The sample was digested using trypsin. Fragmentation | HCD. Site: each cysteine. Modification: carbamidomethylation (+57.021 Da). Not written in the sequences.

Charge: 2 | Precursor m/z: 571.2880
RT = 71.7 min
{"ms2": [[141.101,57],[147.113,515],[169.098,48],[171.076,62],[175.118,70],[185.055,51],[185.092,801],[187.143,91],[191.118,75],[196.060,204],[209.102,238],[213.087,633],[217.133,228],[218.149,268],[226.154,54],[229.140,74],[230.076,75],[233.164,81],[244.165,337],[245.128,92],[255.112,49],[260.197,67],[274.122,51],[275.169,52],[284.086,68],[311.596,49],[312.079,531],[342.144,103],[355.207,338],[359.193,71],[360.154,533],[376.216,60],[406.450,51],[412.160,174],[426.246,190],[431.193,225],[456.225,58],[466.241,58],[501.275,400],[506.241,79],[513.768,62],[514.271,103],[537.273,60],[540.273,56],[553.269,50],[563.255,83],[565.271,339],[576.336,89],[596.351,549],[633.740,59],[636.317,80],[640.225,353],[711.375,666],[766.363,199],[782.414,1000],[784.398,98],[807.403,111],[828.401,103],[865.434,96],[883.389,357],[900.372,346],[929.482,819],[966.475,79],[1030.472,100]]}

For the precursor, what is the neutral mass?
It is 1140.561 Da, since (m/z − 1.00728) × 2 gives that value.

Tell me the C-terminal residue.
Residue: lysine (K).

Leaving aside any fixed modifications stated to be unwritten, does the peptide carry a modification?
No, nothing to report.

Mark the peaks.
y1 147.113; a2 185.092; int. AH 209.102; b2 213.087; int. PF-CO 217.133; y2 218.149; int. PF 245.128; b3-H2O 342.144; y3 355.207; b3 360.154; y4 426.246; b4 431.193; y10²⁺ 513.768; y6 596.351; y7 711.375; y8 782.414; y9 929.482

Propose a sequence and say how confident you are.
DPFADGLAHAK, 99%

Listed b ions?
b2, b3 and b4.